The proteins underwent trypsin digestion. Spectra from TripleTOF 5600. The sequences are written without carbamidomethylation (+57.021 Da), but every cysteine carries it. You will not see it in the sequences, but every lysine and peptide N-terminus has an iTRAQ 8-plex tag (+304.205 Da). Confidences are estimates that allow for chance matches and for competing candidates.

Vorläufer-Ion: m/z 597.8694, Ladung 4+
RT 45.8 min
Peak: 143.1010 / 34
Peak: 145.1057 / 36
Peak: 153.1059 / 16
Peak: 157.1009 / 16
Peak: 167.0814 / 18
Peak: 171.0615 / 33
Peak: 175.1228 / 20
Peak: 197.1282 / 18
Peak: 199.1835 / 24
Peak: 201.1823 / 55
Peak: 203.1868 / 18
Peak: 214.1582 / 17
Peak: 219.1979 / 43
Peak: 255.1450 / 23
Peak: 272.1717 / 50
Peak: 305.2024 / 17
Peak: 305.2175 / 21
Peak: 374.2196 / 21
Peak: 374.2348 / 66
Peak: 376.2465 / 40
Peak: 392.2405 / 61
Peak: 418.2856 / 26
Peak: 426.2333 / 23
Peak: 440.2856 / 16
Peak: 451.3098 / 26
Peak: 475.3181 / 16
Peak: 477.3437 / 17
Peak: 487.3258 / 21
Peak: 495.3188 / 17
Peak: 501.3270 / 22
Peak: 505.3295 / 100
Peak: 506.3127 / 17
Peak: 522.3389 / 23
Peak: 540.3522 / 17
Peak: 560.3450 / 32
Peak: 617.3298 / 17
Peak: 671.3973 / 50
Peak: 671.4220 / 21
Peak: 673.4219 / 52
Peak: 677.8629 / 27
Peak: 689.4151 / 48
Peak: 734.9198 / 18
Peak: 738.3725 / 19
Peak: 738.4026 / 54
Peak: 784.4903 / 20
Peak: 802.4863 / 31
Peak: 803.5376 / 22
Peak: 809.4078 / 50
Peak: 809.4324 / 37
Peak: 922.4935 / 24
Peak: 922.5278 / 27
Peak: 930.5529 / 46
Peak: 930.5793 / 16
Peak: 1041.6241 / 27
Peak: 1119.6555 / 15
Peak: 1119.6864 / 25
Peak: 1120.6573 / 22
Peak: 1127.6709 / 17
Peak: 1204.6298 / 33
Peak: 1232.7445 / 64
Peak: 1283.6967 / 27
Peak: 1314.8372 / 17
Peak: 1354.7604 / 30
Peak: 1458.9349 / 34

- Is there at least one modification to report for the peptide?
  No modification to report.

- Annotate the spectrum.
  * 272.1717 = y2 +PR
* 803.5376 = y4 +KV
* 1119.6864 = y7 +TNT
* 560.3450 = y7 2+
* 1232.7445 = y8 +L
* 673.4219 = y9 2+ +L
* 1458.9349 = y10 +I
* 392.2405 = b1 +S
* 505.3295 = b2 +L
* 689.4151 = b4 +PS
* 802.4863 = b5 +L
* 930.5529 = b6 +Q
* 255.1450 = y2-NH3
* 487.3258 = b2-H2O
* 671.3973 = b4-H2O
* 784.4903 = b5-H2O
* 426.2333 = internal PSLQ

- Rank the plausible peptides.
  SLPSLQILLTNTKVPR, 99%

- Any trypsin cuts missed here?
  The missed-cleavage count is 1, with no cut after K13.